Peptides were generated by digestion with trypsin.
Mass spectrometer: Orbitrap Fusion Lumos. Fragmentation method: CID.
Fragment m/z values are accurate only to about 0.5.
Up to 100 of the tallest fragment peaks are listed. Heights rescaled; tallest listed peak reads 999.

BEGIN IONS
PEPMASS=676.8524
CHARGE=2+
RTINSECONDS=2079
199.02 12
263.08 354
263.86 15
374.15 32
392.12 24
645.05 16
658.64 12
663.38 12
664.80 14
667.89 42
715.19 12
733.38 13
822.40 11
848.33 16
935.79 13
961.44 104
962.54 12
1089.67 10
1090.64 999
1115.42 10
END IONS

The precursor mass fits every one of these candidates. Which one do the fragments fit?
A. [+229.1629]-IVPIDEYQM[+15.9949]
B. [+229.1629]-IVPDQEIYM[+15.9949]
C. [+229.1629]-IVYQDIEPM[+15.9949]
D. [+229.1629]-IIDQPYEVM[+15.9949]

Answer: C

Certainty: 0.98
Labelled peaks: 263.08 is y2, 374.15 is y3-18, 392.12 is y3, 667.89 is p-18^2, 733.38 is b4, 961.44 is b6, 962.54 is b6 iso1, 1090.64 is b7